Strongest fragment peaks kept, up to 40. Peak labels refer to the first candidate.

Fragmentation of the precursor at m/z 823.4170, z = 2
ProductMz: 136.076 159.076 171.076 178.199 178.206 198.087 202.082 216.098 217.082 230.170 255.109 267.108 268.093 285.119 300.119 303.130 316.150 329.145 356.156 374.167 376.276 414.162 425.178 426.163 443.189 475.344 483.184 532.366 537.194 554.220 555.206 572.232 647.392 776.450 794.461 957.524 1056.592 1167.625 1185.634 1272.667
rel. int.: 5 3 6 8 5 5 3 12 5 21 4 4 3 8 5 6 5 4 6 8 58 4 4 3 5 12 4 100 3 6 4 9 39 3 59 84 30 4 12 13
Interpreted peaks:
136.08 immonium Y
159.08 b2
198.09 int(NT-H2O)
202.08 int(SN)
216.10 int(NT)
217.08 int(SE)
230.17 tag ion
255.11 b3-H2O
285.12 int(SNT-H2O)
303.13 int(SNT)
316.15 int(SEV)
356.16 b4-H2O
374.17 b4
376.28 y1
426.16 int(YFD)
443.19 b5-H2O
475.34 y2
483.18 int(YFDG)
532.37 y3
572.23 b6-H2O
647.39 y4
776.45 y5-H2O
794.46 y5
957.52 y6
1056.59 y7
1167.63 y8-H2O
1185.63 y8
1272.67 y9
Match: ASNTSEVYFDGVK(tmt)
Chance of being right: 99%
Modifications: a TMT 6/10/11-plex tag on K13 | Molecular formula: C70[13C]4H113N16[15N]O25 | Monoisotopic mass: 1644.8198 Da | Precursor error: -0.2 ppm | Explained intensity: 90% | Bond coverage: 10 of 12 | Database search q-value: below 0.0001 | Species: Mus musculus | Order not shown by the fragments: A1-S2, N3-T4

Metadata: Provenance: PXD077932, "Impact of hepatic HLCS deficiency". Sample: Mus musculus. The sample: run type: fraction series; material: liver; genotype: Hlcs floxed; time: 24 h fasted; tmt mix: eGFP-injected control and iCre-injected Hlcs liver knockout; fraction: 23. Proteolysis was carried out with trypsin. Setup: Orbitrap Fusion Lumos, HCD.